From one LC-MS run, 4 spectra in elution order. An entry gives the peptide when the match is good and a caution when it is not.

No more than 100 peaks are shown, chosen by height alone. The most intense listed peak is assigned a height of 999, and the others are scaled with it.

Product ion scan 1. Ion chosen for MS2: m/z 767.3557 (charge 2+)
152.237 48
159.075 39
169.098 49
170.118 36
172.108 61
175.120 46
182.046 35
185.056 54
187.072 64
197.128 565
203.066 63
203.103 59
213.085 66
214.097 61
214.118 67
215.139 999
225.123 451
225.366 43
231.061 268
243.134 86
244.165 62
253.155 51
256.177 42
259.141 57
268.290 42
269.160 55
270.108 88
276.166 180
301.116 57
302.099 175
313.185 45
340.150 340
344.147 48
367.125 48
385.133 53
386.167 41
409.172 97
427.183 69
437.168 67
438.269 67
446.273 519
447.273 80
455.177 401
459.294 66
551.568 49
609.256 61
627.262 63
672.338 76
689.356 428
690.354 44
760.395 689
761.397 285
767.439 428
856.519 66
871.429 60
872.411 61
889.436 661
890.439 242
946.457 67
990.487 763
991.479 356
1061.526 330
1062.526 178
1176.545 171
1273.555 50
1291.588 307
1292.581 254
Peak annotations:
* 276.166 = y2
* 446.273 = y4
* 689.356 = y6
* 760.395 = y7
* 889.436 = y8
* 990.487 = y9
* 1061.526 = y10
* 1176.545 = y11
* 1291.588 = y12
* 243.134 = b2
* 172.108 = y1-NH3
* 259.141 = y2-NH3
* 672.338 = y6-NH3
* 871.429 = y8-H2O
* 872.411 = y8-NH3
* 1273.555 = y12-H2O
* 225.123 = b2-H2O
* 340.150 = b3-H2O
* 455.177 = b4-H2O
* 627.262 = b6-H2O
* 215.139 = a2
* 159.075 = internal DA-CO
* 187.072 = internal DA
* 203.066 = internal DD-CO
* 231.061 = internal DD
* 301.116 = internal NEG
* 302.099 = internal DDA
* 344.147 = internal LDD
* 447.273 = y4 13C
* 690.354 = y6 13C
* 761.397 = y7 13C
* 890.439 = y8 13C
* 1062.526 = y10 13C
* 1292.581 = y12 13C
Leading candidate: ELDDATEANEGLSR[Methyl] - moderate, 80%

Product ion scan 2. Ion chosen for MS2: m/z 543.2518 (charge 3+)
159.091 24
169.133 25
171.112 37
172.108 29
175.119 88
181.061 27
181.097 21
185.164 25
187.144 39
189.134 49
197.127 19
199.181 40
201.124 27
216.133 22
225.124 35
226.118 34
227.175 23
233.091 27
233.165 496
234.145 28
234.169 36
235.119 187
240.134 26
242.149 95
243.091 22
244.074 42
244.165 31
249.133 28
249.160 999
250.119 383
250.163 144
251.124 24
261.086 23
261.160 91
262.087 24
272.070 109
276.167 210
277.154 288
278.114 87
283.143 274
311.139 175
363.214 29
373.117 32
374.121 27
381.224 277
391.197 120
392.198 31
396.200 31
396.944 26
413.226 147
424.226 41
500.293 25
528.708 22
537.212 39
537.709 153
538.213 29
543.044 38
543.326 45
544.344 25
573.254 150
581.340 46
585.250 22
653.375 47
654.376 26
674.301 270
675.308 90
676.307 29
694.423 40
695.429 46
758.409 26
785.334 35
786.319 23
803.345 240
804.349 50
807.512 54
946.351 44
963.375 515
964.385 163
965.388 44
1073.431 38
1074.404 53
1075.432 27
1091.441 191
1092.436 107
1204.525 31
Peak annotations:
* 189.134 = y1
* 276.167 = y2
* 413.226 = y3
* 573.254 = y4
* 674.301 = y5
* 803.345 = y6
* 963.375 = y7
* 1091.441 = y8
* 1204.525 = y9
* 277.154 = b2
* 424.226 = b3
* 172.108 = y1-NH3
* 396.200 = y3-NH3
* 785.334 = y6-H2O
* 786.319 = y6-NH3
* 946.351 = y7-NH3
* 1073.431 = y8-H2O
* 1074.404 = y8-NH3
* 537.212 = y8-H2O²⁺
* 537.709 = y8-NH3²⁺
* 249.160 = a2
* 233.165 = internal FL-CO
* 242.149 = internal LQ
* 244.074 = internal TC[Carbamidomethyl]-H2O
* 261.160 = internal FL
* 262.087 = internal TC[Carbamidomethyl]
* 283.143 = internal YF-CO
* 311.139 = internal YF
* 234.169 = internal FL-CO 13C
* 250.163 = a2 13C
* 538.213 = y8-NH3²⁺ 13C
* 675.308 = y5 13C
* 676.307 = y5 13C2
* 804.349 = y6 13C
* 964.385 = y7 13C
* 965.388 = y7 13C2
* 1092.436 = y8 13C
Leading candidate: LYFLQC[Carbamidomethyl]ETC[Carbamidomethyl]HSR[Methyl] - high, 90%
Intensity explained: 69%

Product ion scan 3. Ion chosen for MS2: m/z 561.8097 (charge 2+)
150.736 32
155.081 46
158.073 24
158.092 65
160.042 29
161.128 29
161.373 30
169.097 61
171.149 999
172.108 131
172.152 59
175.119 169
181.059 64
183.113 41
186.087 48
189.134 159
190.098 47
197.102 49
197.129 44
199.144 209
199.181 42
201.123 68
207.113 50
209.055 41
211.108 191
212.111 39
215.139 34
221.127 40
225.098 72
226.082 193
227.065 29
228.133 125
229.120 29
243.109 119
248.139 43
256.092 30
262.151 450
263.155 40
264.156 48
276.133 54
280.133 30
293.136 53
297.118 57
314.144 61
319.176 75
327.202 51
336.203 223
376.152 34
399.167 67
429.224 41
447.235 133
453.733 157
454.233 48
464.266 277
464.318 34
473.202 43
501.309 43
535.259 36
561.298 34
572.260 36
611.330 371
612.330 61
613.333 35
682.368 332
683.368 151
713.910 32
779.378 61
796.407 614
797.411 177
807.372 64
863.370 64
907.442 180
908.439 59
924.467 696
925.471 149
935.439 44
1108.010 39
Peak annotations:
* 189.134 = y1
* 336.203 = y2
* 464.266 = y3
* 611.330 = y4
* 682.368 = y5
* 796.407 = y6
* 924.467 = y7
* 199.144 = b2
* 327.202 = b3
* 172.108 = y1-NH3
* 319.176 = y2-NH3
* 447.235 = y3-NH3
* 779.378 = y6-NH3
* 907.442 = y7-NH3
* 171.149 = a2
* 158.092 = internal NA-CO
* 186.087 = internal NA
* 228.133 = internal VQ
* 243.109 = internal QN
* 248.139 = internal FQ-CO
* 276.133 = internal FQ
* 314.144 = internal QNA
* 172.152 = a2 13C
* 612.330 = y4 13C
* 613.333 = y4 13C2
* 683.368 = y5 13C
* 797.411 = y6 13C
* 908.439 = y7-NH3 13C
* 925.471 = y7 13C
Leading candidate: VVQNAFQFR[Methyl] - high, 85%
Intensity explained: 65%

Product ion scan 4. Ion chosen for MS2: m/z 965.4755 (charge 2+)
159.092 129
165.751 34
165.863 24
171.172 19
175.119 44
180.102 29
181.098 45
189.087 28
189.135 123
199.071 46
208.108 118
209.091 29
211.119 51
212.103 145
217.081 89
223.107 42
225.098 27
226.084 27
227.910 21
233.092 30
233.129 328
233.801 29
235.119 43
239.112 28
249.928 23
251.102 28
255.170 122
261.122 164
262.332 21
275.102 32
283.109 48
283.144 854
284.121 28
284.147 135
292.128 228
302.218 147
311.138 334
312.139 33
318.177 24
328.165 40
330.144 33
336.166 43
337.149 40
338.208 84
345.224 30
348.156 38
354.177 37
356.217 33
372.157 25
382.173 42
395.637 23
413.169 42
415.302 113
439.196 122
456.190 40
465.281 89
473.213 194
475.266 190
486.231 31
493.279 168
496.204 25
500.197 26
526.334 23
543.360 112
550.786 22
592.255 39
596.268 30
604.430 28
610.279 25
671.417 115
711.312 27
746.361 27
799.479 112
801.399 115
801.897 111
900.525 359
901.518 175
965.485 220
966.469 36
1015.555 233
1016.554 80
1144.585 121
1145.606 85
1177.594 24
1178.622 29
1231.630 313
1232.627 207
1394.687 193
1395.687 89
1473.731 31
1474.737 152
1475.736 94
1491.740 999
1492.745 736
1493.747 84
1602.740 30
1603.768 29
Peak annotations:
* 189.135 = y1
* 302.218 = y2
* 415.302 = y3
* 543.360 = y4
* 671.417 = y5
* 799.479 = y6
* 900.525 = y7
* 1015.555 = y8
* 1144.585 = y9
* 1231.630 = y10
* 1394.687 = y11
* 1491.740 = y12
* 311.138 = b2
* 439.196 = b3
* 526.334 = y4-NH3
* 1473.731 = y12-H2O
* 801.399 = y13-H2O²⁺
* 283.144 = a2
* 189.087 = internal SE-CO
* 199.071 = internal SE-H2O
* 217.081 = internal SE
* 223.107 = internal YS-CO
* 233.092 = internal YS-H2O
* 233.129 = internal PY-CO
* 251.102 = internal YS
* 261.122 = internal PY
* 292.128 = internal YQ
* 330.144 = internal PYS-H2O
* 348.156 = internal PYS
* 486.231 = internal TQQQ
* 284.147 = a2 13C
* 312.139 = b2 13C
* 801.897 = y13-H2O²⁺ 13C
* 1016.554 = y8 13C
* 1232.627 = y10 13C
* 1395.687 = y11 13C
* 1492.745 = y12 13C
* 1493.747 = y12 13C2
Leading candidate: FYQPYSEDTQQQIIR[Methyl] - high, 90%
Intensity explained: 67%

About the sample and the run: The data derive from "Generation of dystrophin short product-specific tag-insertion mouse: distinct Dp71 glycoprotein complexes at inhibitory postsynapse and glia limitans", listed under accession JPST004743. The sample analysed here came from Mus musculus. Digest: trypsin. The fragmentation method was HCD, and the measurements were made on Q Exactive.